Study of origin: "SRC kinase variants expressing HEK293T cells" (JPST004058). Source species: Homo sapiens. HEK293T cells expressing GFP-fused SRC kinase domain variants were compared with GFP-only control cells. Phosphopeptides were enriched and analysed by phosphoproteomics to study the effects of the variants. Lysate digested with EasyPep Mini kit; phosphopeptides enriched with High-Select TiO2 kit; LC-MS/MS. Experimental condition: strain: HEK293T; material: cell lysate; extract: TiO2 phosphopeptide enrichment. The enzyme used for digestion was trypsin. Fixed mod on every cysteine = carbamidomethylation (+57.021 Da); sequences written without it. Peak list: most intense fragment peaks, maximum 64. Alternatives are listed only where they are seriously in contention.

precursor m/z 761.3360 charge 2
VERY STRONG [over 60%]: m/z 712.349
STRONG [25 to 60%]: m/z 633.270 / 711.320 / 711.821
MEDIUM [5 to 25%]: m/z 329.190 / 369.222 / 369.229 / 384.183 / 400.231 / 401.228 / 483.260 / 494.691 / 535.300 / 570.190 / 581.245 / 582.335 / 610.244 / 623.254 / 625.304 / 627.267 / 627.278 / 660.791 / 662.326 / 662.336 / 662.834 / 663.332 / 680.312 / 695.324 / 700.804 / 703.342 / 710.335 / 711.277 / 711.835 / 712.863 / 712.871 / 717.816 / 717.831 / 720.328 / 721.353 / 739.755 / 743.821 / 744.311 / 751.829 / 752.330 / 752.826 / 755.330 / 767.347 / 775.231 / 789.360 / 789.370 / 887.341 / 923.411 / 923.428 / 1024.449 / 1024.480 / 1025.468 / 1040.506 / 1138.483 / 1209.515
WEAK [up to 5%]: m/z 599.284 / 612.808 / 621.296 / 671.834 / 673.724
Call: SPQANEQSVT(ph)PQR, probability 0.99
Elemental formula: C58H97N20O26P | Theoretical neutral mass: 1520.6621 Da | Error: -3.0 ppm | Intensity explained: 43% | Backbone bonds with an ion: 9 of 12 | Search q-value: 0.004 | From protein: Serine/arginine repetitive matrix protein 2 (SRRM2, Q9UQ35) | Protein positions: 857-869 | Termini: one end was not made by the enzyme | Order not shown by the fragments: P2-Q3, P11-R13
Labelled peaks:
384.183	b4
400.231	y3
483.260	y4-H3PO4
581.245	y4
582.335	y5-H3PO4
610.244	b6-NH3
627.278	b6
660.791	y11-NH3²⁺
680.312	y5
712.349	parent-H3PO4²⁺
717.816	y12²⁺
752.330	parent-H2O²⁺
752.826	parent-NH3²⁺
755.330	b7
767.347	y6
923.428	b9-H2O
1024.449	y8
1024.480	b10-H3PO4
1040.506	y9-H3PO4
1138.483	y9
1209.515	y10